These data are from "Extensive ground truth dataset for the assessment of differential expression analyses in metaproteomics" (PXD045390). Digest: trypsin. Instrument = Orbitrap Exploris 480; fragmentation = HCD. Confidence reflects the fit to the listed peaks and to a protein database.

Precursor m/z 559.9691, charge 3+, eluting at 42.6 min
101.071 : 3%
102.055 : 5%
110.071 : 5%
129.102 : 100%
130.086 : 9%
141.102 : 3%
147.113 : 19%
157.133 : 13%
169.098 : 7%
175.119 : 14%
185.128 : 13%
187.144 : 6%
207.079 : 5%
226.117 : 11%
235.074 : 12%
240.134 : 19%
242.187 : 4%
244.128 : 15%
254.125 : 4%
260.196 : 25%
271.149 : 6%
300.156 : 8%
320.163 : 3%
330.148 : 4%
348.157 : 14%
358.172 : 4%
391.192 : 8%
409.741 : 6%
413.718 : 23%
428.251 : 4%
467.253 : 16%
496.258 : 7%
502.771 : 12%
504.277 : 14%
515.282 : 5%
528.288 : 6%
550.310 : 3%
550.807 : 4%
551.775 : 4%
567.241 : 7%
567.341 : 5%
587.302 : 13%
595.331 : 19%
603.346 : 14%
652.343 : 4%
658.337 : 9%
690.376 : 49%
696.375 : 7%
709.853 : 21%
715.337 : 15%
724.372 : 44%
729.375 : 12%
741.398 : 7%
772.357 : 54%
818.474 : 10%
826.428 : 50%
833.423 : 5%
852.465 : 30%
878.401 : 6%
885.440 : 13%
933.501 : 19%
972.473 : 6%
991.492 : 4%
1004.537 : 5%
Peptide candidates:
1. NRPAGVEKPAAPDDLK [99%]
Elemental formula: C72H120N22O24
Monoisotopic mass: 1676.8846 Da
Intensity explained: 51%
Bonds covered: 11 of 15
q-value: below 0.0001
Order taken from the database: N1-R2, P3-G5, P12-D13
Fragment ions:
- 129.102: y1-H2O
- 826.428: y8
- 724.372: b7
- 852.465: b8
- 260.196: y2
- 413.718: y8²⁺
- 709.853: b14²⁺
- 147.113: y1
- 595.331: b6
- 240.134: int(PAA)
- 587.302: y5
- 729.375: y7
- 226.117: int(PAG)
- 130.086: y1-NH3
- 658.337: y6
- 696.375: a7
- 567.241: int(PAAPDD)
- 496.258: b5
- 271.149: b2
- 102.055: Imm-E
- 652.343: b13²⁺
- 254.125: b2-NH3
- 242.187: y2-H2O
Apparently also in the isolation window: LADKSVLSER, charge 2, m/z 559.31; its peaks: y1 175.119, b2 185.128, b3 300.156, y3 391.192, b4 428.251, y4 504.277, b5 515.282, y5 603.346, y6 690.376, y7 818.474, y8 933.501, y9 1004.537